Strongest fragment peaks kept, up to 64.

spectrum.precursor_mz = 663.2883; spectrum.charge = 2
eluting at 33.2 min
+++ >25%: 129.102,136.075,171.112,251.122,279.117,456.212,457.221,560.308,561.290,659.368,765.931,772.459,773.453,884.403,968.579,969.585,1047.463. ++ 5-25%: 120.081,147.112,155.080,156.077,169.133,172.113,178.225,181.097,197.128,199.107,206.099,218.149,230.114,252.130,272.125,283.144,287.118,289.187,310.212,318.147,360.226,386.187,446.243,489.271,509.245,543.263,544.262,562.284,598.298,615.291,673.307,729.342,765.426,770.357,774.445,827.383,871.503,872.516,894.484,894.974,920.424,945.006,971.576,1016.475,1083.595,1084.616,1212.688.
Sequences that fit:
  MFYGGPSEAVMH (prob. 99%)
Modified residues: none
Monoisotopic mass: 1324.5580 Da
Intensity explained: 29%
Bonds covered: 9 of 11
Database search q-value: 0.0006
Measured neutral mass: 1324.562 Da
Specificity: one end was not made by the enzyme
Peak labels:
120.081 F immonium
136.075 Y immonium
156.077 y1
251.122 a2
279.117 b2
287.118 y2
386.187 y3
457.221 y4
673.307 y6
770.357 y7
827.383 y8
884.403 y9
1047.463 y10

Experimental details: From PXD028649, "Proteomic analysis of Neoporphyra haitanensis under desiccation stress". Sample: Pyropia haitanensis. Sample conditions: material: thalli; treatment: desiccation to 5% relative water content. The enzyme used for digestion was trypsin. For these measurements the instrument was Orbitrap Fusion Lumos and fragmentation was done by HCD.